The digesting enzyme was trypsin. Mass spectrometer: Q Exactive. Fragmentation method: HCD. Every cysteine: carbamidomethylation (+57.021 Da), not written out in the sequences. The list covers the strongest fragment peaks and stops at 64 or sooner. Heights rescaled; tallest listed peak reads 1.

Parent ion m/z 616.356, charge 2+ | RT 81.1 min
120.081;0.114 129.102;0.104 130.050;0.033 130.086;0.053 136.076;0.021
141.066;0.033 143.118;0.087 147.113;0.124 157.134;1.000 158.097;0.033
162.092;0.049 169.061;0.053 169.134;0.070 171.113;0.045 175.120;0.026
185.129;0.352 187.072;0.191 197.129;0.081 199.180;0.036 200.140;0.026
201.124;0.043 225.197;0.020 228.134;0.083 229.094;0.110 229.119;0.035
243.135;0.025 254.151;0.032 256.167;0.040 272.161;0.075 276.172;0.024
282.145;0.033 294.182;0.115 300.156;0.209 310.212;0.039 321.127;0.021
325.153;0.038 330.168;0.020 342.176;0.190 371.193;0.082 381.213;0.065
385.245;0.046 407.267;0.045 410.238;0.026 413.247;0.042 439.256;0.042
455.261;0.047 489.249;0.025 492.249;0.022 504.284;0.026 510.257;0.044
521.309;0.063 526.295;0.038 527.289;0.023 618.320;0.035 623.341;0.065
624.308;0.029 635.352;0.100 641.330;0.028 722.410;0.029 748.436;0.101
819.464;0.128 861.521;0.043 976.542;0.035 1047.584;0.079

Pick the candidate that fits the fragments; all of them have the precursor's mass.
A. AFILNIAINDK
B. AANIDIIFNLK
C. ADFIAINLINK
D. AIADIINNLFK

D, that is, AIADIINNLFK.

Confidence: very strong
Matched peaks:
120.08  immonium F
129.10  y1-H2O
130.09  y1-NH3
147.11  y1
157.13  a2
185.13  b2
187.07  internal AD
200.14  internal IN-CO
201.12  internal DI-CO
228.13  internal IN
229.09  internal NN
229.12  internal DI
256.17  b3
276.17  y2-H2O
294.18  y2
300.16  internal IAD
342.18  internal INN
371.19  b4
407.27  y3
455.26  internal IINN
489.25  internal NNLF
504.28  y4-NH3
521.31  y4
618.32  y5-NH3
635.35  y5
748.44  y6
861.52  y7
976.54  y8
1047.58  y9